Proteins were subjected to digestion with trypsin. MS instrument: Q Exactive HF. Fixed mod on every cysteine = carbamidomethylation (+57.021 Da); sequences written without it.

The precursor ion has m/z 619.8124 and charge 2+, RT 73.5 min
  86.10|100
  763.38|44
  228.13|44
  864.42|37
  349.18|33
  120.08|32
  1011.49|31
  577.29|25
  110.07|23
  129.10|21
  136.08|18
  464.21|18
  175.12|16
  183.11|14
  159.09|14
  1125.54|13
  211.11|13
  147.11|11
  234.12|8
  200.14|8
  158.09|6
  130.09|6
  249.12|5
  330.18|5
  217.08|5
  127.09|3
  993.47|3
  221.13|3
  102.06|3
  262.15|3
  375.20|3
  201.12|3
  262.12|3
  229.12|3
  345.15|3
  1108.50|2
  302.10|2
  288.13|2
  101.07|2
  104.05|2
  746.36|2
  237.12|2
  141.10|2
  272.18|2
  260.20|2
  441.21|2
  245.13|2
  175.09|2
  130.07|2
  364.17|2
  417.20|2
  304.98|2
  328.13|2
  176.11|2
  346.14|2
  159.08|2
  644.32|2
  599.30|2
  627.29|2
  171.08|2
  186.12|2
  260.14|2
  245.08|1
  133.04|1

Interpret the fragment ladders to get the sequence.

Precursor m/z 619.8124, charge 2+, neutral mass 1237.610 Da.

y ladder, starting at 19.018 for water plus a proton, read from the C-terminus:
y1 175.12: +156.10 = R
y2 262.15: +87.03 = S
y3 349.18: +87.03 = S
y4 464.21: +115.03 = D
y5 577.29: +113.08 = L/I
y6 763.38: +186.09 = W
y7 864.42: +101.04 = T
y8 1011.49: +147.07 = F
y9 1125.54: +114.05 = N
From the final y ion to the full peptide (MH+): 113.08 = L/I

Series: b; read from: N-terminus; start: a proton (1.007):
b2 228.13: +227.12 = possibly A + R, or L/I + N, or Q + V
b3 375.20: +147.07 = F

The peptide INFTWLDSSR is the match, with a theoretical mass of 1237.609 Da. Telling L from I takes more than these masses.

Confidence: confident
Fragment ions:
86.10,Imm-L/I
120.08,Imm-F
158.09,y1-NH3
159.09,Imm-W
175.12,y1
200.14,a2
201.12,internal-LD-CO
211.11,b2-NH3
221.13,internal-FT-CO
228.13,b2
229.12,internal-LD
234.12,internal-NF-CO
245.13,y2-NH3
249.12,internal-FT
260.14,internal-TW-CO
262.12,internal-NF
262.15,y2
288.13,internal-TW
349.18,y3
375.20,b3
464.21,y4
577.29,y5
644.32,b5-H2O
763.38,y6
864.42,y7
993.47,y8-H2O
1011.49,y8
1108.50,y9-NH3
1125.54,y9